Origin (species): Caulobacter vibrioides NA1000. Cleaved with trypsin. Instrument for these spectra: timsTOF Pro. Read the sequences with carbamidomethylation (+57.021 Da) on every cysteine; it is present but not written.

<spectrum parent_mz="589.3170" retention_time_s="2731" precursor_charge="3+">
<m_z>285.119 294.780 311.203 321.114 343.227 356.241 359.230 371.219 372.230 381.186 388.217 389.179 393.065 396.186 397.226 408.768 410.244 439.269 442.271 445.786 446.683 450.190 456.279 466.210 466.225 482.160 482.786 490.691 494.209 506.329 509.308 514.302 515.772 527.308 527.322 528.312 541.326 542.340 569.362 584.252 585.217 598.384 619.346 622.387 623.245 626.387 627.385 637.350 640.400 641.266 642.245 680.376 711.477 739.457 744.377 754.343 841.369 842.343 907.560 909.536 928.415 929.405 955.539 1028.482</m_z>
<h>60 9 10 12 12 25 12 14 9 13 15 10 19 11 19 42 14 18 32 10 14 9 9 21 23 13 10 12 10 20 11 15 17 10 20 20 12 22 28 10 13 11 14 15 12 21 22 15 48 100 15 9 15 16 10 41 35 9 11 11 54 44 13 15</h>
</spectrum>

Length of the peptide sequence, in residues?
The peptide has 18 residues.

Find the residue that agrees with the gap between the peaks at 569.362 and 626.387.
Observed difference: 57.025. Matching residue: glycine (G). Residue mass: 57.021.

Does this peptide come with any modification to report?
The answer is no.

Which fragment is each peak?
* 285.119 = y2
* 584.252 = y5
* 641.266 = y6
* 754.343 = y7
* 841.369 = y8
* 928.415 = y9
* 456.279 = b5
* 569.362 = b6
* 626.387 = b7
* 739.457 = b8
* 623.245 = y6-H2O
* 907.560 = b10-H2O
* 711.477 = a8

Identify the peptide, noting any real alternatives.
1. VVVTGLGIVSSIGNNAHE: 99%

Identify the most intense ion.
m/z 641.266 = y6; the last 6 residues (GNNAHE), charge 1+.

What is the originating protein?
3-oxoacyl-[acyl-carrier-protein] synthase 1 (CCNA_03835, A0A0H3CCM3), residues 4 to 21.